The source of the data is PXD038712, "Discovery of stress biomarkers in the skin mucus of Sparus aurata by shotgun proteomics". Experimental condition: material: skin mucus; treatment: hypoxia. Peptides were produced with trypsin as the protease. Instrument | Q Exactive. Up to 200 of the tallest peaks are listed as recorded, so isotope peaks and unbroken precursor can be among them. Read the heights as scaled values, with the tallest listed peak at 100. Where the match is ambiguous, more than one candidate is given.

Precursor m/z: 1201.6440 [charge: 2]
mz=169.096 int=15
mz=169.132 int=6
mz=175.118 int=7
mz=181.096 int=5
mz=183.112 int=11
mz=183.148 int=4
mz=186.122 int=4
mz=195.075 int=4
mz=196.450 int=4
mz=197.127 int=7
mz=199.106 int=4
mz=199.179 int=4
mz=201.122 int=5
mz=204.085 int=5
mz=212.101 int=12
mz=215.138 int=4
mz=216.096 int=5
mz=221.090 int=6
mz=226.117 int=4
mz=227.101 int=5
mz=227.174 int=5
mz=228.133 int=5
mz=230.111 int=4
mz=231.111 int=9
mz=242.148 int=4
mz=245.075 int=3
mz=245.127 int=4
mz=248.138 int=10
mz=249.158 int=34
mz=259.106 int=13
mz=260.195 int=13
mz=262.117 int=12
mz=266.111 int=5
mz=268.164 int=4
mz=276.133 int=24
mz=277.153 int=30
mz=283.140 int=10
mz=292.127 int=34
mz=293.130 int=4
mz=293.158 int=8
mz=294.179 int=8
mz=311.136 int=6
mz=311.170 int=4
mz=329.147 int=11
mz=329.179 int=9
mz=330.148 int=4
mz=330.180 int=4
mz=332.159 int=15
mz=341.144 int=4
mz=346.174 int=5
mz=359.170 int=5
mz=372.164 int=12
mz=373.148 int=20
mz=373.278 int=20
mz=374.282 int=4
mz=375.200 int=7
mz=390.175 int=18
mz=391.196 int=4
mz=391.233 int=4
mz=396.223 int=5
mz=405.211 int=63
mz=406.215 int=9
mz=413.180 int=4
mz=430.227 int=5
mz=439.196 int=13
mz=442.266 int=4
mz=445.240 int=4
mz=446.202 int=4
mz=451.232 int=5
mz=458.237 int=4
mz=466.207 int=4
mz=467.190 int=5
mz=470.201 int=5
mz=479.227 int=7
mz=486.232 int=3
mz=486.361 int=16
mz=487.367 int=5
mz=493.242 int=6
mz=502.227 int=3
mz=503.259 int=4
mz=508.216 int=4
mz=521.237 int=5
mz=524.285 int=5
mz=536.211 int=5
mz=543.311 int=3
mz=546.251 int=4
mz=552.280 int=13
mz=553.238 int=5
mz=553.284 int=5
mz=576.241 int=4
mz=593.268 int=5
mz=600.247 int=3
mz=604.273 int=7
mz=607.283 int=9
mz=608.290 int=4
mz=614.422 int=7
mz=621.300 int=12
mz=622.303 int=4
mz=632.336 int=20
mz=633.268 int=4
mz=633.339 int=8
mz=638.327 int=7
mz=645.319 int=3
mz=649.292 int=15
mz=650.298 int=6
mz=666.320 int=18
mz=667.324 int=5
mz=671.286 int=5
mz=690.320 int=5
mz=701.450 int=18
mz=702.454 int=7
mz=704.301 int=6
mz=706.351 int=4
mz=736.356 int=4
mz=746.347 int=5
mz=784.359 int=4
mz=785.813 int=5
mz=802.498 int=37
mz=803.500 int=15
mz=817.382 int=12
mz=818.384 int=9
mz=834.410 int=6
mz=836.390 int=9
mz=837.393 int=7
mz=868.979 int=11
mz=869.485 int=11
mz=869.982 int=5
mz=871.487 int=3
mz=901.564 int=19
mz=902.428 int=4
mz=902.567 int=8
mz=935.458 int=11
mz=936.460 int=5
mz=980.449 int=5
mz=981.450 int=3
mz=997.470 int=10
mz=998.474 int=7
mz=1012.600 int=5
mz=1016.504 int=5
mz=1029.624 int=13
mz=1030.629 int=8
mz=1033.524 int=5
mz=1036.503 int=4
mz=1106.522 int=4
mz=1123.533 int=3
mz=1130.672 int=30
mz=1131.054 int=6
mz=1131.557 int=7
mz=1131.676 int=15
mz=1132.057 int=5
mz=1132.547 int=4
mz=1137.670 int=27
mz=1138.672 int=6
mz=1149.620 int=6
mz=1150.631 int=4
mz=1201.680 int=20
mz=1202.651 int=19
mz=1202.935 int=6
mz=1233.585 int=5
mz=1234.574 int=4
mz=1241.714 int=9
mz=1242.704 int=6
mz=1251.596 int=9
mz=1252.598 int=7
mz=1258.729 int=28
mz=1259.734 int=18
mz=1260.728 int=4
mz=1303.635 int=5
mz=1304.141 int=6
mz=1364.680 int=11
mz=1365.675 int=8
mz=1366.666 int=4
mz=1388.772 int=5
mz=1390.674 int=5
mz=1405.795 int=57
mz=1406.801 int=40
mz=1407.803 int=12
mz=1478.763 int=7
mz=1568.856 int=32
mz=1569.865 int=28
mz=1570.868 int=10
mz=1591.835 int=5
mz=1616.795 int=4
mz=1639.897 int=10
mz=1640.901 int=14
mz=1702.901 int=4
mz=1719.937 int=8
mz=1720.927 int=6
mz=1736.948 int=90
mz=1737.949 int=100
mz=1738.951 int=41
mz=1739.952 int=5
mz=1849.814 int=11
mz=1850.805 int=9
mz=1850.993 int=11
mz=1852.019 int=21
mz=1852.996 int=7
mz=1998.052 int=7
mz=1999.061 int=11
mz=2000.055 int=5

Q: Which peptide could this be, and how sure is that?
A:
1. LYQFNPAYFQTQVTSQILLK - 99%

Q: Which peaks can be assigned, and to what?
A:
* 169.096 = internal-PA
* 183.112 = internal-VT-H2O
* 199.179 = internal-IL-CO
* 201.122 = internal-VT
* 212.101 = internal-NP
* 216.096 = internal-SQ
* 227.174 = internal-IL
* 228.133 = internal-QV
* 230.111 = internal-QT
* 242.148 = internal-QI
* 248.138 = internal-QF-CO
* 249.158 = a2
* 260.195 = y2
* 262.117 = internal-FN
* 276.133 = internal-QF
* 277.153 = b2
* 283.140 = internal-NPA
* 292.127 = internal-YQ
* 293.130 = internal-YQ M+1
* 311.136 = internal-YF
* 311.170 = internal-TQV-H2O
* 329.179 = internal-TQV
* 330.180 = internal-TQV M+1
* 332.159 = internal-PAY
* 359.170 = internal-FNP
* 373.278 = y3
* 374.282 = y3 M+1
* 390.175 = internal-QFN
* 405.211 = b3
* 406.215 = b3 M+1
* 430.227 = internal-TQVT
* 439.196 = internal-YQF
* 442.266 = internal-SQIL
* 446.202 = internal-NPAY
* 479.227 = internal-PAYF
* 486.361 = y4
* 487.367 = y4 M+1
* 524.285 = a4
* 552.280 = b4
* 553.238 = internal-YQFN
* 553.284 = b4 M+1
* 607.283 = internal-PAYFQ
* 608.290 = internal-PAYFQ M+1
* 614.422 = y5
* 638.327 = a5
* 649.292 = b5-NH3
* 650.298 = b5-NH3 M+1
* 666.320 = b5
* 667.324 = b5 M+1
* 701.450 = y6
* 702.454 = y6 M+1
* 746.347 = b6-NH3
* 802.498 = y7
* 803.500 = y7 M+1
* 817.382 = b7-NH3
* 818.384 = b7-NH3 M+1
* 834.410 = b7
* 868.979 = y15++
* 869.485 = y15++ M+1
* 869.982 = y15++ M+2
* 901.564 = y8
* 902.567 = y8 M+1
* 980.449 = b8-NH3
* 981.450 = b8-NH3 M+1
* 997.470 = b8
* 998.474 = b8 M+1
* 1012.600 = y9-NH3
* 1029.624 = y9
* 1030.629 = y9 M+1
* 1130.672 = y10
* 1131.676 = y10 M+1
* 1258.729 = y11
* 1259.734 = y11 M+1
* 1260.728 = y11 M+2
* 1388.772 = y12-NH3
* 1405.795 = y12
* 1406.801 = y12 M+1
* 1407.803 = y12 M+2
* 1568.856 = y13
* 1569.865 = y13 M+1
* 1570.868 = y13 M+2
* 1639.897 = y14
* 1640.901 = y14 M+1
* 1736.948 = y15
* 1737.949 = y15 M+1
* 1738.951 = y15 M+2
* 1739.952 = y15 M+3
* 1850.993 = y16
* 1998.052 = y17
* 1999.061 = y17 M+1
* 2000.055 = y17 M+2

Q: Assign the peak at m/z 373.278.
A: Peak at m/z 373.278, assigned y3: the last 3 residues (LLK), charge 1+.